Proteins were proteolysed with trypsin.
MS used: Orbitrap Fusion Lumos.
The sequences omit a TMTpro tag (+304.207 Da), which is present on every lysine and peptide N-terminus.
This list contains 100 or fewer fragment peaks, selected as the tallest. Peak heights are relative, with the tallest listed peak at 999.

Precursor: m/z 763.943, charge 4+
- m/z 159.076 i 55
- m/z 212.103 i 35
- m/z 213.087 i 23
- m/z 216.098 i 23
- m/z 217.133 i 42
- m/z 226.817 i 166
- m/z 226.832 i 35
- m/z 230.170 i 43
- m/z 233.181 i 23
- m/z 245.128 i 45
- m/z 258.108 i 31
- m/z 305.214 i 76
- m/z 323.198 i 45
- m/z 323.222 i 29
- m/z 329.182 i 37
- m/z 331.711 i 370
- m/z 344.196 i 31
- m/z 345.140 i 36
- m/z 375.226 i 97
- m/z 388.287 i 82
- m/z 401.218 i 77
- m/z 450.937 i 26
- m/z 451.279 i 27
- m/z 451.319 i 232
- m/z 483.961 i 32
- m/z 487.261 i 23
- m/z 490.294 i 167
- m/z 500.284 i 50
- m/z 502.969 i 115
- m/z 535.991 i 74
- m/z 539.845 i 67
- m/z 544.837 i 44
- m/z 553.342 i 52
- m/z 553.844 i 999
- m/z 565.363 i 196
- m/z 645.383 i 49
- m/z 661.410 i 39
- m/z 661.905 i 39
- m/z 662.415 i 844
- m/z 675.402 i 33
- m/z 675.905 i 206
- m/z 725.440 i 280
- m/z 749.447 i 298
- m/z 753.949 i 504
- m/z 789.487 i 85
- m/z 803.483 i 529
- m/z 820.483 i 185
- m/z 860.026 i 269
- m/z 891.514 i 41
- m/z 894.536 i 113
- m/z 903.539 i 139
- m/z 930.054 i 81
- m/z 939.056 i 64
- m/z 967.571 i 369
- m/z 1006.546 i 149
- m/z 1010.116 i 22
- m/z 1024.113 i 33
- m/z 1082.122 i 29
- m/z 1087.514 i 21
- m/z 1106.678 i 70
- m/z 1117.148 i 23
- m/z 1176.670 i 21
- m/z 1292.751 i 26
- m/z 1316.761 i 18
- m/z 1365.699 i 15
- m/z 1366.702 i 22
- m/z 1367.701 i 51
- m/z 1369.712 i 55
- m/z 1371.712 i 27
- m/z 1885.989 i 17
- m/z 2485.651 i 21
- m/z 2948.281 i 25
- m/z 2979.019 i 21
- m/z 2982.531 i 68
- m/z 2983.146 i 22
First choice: GQPSKPFVGVLSAGIN[Deamidated]AASPNK, firm, 99%
Bonds covered: 17 of 21
Species: Escherichia coli
Neutral mass: 3051.743 Da
Stretches of unproven order: G1-Q2, P3-K5, P6-F7
Fragment ions:
159.076 → internal SA
212.103 → internal PN
216.098 → internal SAG
217.133 → internal PF-CO
245.128 → internal PF
258.108 → internal N[Deamidated]AA
305.214 → tag ion
323.198 → y3-NH3++
329.182 → internal LSAG
331.711 → y3++
344.196 → internal PFV
345.140 → internal N[Deamidated]AAS
375.226 → y4++
401.218 → internal PFVG
451.319 → y1+
490.294 → b2+
500.284 → internal PFVGV
544.837 → b5-H2O++
553.844 → b5++
565.363 → y2+
645.383 → y3-NH3+
662.415 → y3+
675.905 → b7++
725.440 → b8++
749.447 → y4+
753.949 → b9++
803.483 → b10++
820.483 → y5+
860.026 → b11++
891.514 → y6+
894.536 → b12-H2O++
903.539 → b12++
930.054 → b13-H2O++
939.056 → b13++
967.571 → b14++
1006.546 → y7+
1024.113 → b15++
1106.678 → b5+
1117.148 → b17++